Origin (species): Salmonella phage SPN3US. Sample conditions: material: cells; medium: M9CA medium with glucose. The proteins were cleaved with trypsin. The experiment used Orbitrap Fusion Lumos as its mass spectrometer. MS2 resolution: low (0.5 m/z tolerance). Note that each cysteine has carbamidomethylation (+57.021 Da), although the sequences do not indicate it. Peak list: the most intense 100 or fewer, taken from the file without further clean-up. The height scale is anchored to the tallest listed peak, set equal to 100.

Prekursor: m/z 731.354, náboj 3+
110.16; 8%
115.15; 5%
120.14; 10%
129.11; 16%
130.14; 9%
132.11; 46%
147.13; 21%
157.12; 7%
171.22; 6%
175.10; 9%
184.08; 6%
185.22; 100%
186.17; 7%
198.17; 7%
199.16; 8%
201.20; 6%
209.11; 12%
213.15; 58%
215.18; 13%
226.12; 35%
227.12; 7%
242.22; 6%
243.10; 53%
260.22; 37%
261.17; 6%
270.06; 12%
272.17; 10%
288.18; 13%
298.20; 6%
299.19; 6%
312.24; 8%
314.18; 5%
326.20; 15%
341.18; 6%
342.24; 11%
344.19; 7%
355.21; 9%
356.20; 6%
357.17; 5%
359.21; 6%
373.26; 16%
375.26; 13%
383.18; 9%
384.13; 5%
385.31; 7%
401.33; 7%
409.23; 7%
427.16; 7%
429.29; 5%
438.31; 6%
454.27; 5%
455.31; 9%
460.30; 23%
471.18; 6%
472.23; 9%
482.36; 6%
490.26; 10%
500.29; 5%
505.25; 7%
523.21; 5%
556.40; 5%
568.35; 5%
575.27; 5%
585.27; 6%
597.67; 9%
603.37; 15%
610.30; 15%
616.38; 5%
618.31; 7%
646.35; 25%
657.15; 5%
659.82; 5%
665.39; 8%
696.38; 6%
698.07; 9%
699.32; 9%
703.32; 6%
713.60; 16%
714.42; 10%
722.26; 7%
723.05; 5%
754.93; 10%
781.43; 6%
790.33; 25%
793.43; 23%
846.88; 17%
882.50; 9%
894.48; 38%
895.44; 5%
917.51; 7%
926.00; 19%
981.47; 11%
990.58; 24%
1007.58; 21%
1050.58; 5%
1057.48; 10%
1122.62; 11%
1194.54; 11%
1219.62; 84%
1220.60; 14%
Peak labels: 147.13 y1+ +K, 260.22 y2+ +L, 375.26 y3+ +D, 490.26 y4+ +D, 603.37 y5+ +I, 1057.48 y10+, 1194.54 y11+ +H, 597.67 y11++, 698.07 y13++ +AE, 754.93 y14++ +N, 790.33 y15++ +A, 846.88 y16++ +I, 882.50 y17++ +A, 926.00 y18++ +S, 990.58 y19++ +E, 213.15 b2+ +VL, 342.24 b3+ +E, 429.29 b4+ +S, 215.18 b4++, 500.29 b5+ +A, 568.35 b11++, 129.11 y1-H2O+, 242.22 y2-H2O+, 482.36 b5-H2O+, 185.22 a2+, 314.18 a3+, 472.23 y4-H2O+ or y9++, 981.47 y19-H2O++ or b10-NH3+, 110.16 immonium H
Putative peptide: VLESAIANAEHNDGAD[Dehydrated]IDDLK (confidence 0.35) / VLESAIANAEHND[Dehydrated]GADIDDLK (confidence 0.30) / VLESAIANAEHNDGADID[Dehydrated]DLK (confidence 0.20) / none of these (confidence 0.15)